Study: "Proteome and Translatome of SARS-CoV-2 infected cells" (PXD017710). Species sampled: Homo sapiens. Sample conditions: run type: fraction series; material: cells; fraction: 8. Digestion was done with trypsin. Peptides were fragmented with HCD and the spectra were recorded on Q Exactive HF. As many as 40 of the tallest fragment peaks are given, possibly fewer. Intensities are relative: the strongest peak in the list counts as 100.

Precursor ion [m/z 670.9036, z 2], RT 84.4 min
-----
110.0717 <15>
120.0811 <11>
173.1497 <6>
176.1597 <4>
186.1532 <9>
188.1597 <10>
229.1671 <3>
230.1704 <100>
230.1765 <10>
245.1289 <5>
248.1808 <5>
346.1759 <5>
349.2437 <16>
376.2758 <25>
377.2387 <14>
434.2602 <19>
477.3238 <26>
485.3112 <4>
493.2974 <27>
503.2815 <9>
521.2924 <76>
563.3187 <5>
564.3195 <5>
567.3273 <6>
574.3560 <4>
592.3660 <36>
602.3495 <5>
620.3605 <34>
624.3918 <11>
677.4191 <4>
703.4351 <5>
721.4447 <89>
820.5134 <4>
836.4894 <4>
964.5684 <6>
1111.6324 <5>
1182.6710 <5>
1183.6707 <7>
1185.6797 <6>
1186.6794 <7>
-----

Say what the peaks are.
376.2758 (y1) | 477.3238 (y2) | 624.3918 (y3) | 721.4447 (y4) | 820.5134 (y5) | 964.5684 (y7) | 377.2387 (b1) | 434.2602 (b2) | 521.2924 (b3) | 620.3605 (b4) | 703.4351 (y4-H2O) | 503.2815 (b3-H2O) | 602.3495 (b4-H2O) | 349.2437 (a1) | 493.2974 (a3) | 592.3660 (a4) | 245.1289 (internal PF) | 346.1759 (internal PFT) | 120.0811 (immonium F) | 230.1704 (cleaved tag)

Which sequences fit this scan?
(+229.16)-FGSVPFTK(+229.16) (confidence 99%)